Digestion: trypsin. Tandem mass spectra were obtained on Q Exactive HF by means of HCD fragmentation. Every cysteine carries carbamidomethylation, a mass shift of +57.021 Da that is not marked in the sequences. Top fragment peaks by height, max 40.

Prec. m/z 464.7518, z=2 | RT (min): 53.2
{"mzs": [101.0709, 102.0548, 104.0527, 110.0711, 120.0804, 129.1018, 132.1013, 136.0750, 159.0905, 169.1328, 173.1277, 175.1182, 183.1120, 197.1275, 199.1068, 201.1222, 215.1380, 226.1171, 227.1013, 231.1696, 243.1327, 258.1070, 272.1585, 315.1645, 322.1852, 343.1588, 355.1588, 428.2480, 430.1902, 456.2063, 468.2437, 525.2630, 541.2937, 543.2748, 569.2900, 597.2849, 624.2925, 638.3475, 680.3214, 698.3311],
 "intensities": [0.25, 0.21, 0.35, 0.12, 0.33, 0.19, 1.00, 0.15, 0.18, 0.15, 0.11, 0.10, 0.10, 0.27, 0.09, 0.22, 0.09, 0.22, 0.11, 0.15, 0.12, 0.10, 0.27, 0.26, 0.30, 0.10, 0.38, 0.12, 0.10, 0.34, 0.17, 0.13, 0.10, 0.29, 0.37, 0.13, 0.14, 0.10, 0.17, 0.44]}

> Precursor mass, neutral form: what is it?
The expression (m/z − 1.00728) × 2 evaluates to 927.489 Da.

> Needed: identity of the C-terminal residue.
Leucine or isoleucine (L/I)

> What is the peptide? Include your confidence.
* TPQELEVL (98%)

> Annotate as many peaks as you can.
- 132.1013: y1
- 698.3311: b6
- 355.1588: internal-PQE
- 569.2900: b5
- 456.2063: b4
- 101.0709: immonium Q
- 102.0548: immonium E
- 680.3214: b6-H2O
- 468.2437: internal-PQEL
- 231.1696: y2
- 597.2849: internal-PQELE
- 541.2937: a5
- 199.1068: b2

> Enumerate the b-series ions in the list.
b2, b4, b5 and b6.